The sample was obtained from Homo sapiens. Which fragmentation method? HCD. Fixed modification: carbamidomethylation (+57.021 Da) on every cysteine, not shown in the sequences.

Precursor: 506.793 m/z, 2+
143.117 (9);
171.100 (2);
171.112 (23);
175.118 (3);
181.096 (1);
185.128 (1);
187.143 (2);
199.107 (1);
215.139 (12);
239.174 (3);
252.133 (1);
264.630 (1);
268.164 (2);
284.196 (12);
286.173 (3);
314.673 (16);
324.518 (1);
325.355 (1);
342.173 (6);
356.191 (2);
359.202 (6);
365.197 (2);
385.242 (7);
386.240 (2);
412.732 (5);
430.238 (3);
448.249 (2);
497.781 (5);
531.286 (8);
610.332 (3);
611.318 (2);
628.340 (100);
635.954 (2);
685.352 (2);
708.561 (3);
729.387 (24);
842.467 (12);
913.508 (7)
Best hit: VALTPTAPSR
Assignment confidence: 99%
Chemical formula: C44H77N13O14
Matched intensity: 94%
Bonds covered: 8 of 9
Taxon: Homo sapiens
Neutral mass: 1011.571 Da
Fragment ions:
143.117: a2
171.112: b2
175.118: y1
181.096: internal-TP-H2O
185.128: internal-AL
187.143: internal-LT-CO
199.107: internal-TP
215.139: internal-LT
268.164: internal-ALT-H2O
284.196: b3
286.173: internal-ALT
314.673: y6^2
342.173: y3-NH3
356.191: y7-H2O^2
359.202: y3
365.197: y7^2
385.242: b4
412.732: y8-H2O^2
430.238: y4
448.249: y9-H2O^2
497.781: prec-H2O^2
531.286: y5
610.332: y6-H2O
611.318: y6-NH3
628.340: y6
729.387: y7
842.467: y8
913.508: y9